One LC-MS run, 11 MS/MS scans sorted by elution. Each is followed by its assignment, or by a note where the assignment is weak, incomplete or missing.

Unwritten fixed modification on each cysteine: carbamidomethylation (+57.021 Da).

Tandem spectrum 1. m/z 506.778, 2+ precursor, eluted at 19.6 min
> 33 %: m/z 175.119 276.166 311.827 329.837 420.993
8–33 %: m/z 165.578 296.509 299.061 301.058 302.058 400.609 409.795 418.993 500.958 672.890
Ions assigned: no ion series assigned
Proposed sequence: no confident match
Observed mass: 1011.541 Da

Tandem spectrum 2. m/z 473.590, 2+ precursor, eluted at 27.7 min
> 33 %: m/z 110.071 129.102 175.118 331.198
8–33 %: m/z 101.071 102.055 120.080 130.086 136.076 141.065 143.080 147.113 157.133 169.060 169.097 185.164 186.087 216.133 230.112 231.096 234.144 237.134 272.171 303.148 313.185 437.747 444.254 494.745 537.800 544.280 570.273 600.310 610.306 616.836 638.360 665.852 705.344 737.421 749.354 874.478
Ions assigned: no ion series assigned
Proposed sequence: unassigned
Observed mass: 945.165 Da

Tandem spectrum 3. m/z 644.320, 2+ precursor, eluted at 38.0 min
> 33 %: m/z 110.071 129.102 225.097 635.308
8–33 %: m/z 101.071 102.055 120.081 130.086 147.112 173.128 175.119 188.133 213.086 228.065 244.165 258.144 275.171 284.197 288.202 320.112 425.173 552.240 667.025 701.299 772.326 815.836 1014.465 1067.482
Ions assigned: 101.071 [imm(Q)], 102.055 [imm(E)], 110.071 [imm(H)], 120.081 [imm(F)], 129.102 [y1-H2O], 130.086 [y1-NH3], 147.112 [y1], 225.097 [b2], 258.144 [y2-NH3], 275.171 [y2], 425.173 [b4], 635.308 [prec-H2O^2], 701.299 [b6], 772.326 [b7]
Proposed sequence: HSEAFEALQQK
Confidence: strong
Explained intensity: 68%
Cleavages seen: 6 of 10
Observed mass: 1286.625 Da
Order taken from the database: H1-S2, E3-A4, F5-E6, L8-Q9

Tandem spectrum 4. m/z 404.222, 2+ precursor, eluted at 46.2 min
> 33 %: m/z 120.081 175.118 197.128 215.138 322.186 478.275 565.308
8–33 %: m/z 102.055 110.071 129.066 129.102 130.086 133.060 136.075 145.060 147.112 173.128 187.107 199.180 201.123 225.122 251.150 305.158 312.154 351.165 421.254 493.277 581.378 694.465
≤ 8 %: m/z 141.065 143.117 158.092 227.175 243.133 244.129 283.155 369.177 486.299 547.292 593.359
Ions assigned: 102.055 [a1], 120.081 [imm(F)], 145.060 [int(SG)], 158.092 [y1-NH3], 173.128 [int(LS-CO)], 175.118 [y1], 201.123 [int(LS)], 215.138 [a2], 225.122 [b2-H2O], 243.133 [b2], 244.129 [int(SGV)], 283.155 [y5^2], 305.158 [y2-NH3], 312.154 [b3-H2O], 322.186 [y2], 369.177 [b4-H2O], 421.254 [y3], 478.275 [y4], 547.292 [y5-H2O], 565.308 [y5]
Proposed sequence: ELSGVFR
Confidence: strong
Explained intensity: 62%
Cleavages seen: 5 of 6
Observed mass: 806.429 Da
Order taken from the database: E1-L2

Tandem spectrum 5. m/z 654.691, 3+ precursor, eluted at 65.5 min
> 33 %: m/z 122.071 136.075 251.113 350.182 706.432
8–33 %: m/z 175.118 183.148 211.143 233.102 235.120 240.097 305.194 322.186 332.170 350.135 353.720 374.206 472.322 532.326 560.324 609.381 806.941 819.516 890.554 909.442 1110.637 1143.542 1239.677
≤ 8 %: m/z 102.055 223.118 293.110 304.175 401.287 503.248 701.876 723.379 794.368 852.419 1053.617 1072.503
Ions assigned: 102.055 [imm(E)], 819.516 [y6], 890.554 [y7], 1072.503 [b11], 1143.542 [b12]
Proposed sequence: NGFPQEGGITAAFLQKRK
Confidence: weak
Observed mass: 1961.051 Da

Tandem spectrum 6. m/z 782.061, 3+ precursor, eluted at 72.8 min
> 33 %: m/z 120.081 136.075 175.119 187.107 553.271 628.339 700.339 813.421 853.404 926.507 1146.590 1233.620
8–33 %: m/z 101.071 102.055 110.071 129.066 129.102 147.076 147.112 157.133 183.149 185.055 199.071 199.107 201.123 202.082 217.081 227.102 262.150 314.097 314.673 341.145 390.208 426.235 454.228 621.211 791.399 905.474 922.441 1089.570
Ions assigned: no ion series assigned
Proposed sequence: unknown
Observed mass: 2343.161 Da
Some peaks fit a peptide that may have been co-isolated: NSESGYILFYQSR, 2+, precursor 782.38. Ions: 175.119 [y1], 202.082 [b2], 262.150 [y2], 390.208 [y3], 553.271 [y4], 700.339 [y5], 813.421 [y6], 926.507 [y7], 1089.570 [y8], 1146.590 [y9], 1233.620 [y10]

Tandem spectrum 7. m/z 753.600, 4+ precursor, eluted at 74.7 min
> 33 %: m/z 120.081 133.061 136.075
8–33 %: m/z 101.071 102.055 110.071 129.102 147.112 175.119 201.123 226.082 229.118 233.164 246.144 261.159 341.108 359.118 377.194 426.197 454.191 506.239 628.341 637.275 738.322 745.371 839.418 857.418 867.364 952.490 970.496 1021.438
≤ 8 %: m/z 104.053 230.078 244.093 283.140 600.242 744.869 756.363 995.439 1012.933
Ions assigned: no ion series assigned
Proposed sequence: not identified
Observed mass: 3010.371 Da

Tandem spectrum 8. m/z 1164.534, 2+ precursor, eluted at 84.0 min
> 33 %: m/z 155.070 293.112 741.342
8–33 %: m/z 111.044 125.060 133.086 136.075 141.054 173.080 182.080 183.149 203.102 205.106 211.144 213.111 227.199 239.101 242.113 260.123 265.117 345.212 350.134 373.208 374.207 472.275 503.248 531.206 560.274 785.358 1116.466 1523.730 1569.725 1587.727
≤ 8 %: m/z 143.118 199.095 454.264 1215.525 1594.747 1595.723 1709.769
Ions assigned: no ion series assigned
Proposed sequence: no peptide assigned
Observed mass: 2327.053 Da

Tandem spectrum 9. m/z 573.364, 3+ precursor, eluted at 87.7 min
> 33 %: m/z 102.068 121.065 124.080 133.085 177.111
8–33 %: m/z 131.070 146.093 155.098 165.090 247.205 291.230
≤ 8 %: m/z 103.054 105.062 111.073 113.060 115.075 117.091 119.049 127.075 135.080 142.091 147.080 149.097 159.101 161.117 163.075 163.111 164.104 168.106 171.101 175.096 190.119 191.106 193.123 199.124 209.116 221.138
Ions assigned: no ion series assigned
Proposed sequence: not identified
Observed mass: 1717.070 Da

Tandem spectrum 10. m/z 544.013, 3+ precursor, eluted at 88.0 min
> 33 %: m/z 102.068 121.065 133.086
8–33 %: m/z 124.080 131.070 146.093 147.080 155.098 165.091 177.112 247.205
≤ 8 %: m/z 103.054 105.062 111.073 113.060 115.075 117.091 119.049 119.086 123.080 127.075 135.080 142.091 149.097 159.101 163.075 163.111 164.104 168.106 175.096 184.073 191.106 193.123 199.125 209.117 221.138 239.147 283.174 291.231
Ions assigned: no ion series assigned
Proposed sequence: unidentified
Observed mass: 1629.017 Da

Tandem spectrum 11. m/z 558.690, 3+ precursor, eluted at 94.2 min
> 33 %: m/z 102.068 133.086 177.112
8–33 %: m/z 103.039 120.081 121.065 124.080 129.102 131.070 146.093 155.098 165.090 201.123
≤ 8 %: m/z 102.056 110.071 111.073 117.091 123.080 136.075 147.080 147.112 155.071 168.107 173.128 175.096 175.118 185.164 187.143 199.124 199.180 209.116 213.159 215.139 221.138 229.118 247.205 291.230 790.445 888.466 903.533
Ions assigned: no ion series assigned
Proposed sequence: not identified
Observed mass: 1673.048 Da

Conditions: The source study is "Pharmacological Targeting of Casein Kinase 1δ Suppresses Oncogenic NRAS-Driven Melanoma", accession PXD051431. The sample was obtained from Homo sapiens. The study asks how oncogenic NRAS Q61 mutants are stabilised in melanoma and identifies CK1δ and the deubiquitinase USP46 as regulators. Tandem affinity purification coupled to mass spectrometry was used to find interactors of FLAG-S-tagged NRAS Q61R and USP46, compared with an empty vector control, in melanoma cells. Sample details: material: cells; treatment: bait: FLAG-S-USP46; extract: tandem affinity purification (anti-FLAG then S-protein). The proteins had been digested by trypsin. Data were collected with HCD fragmentation on Q Exactive.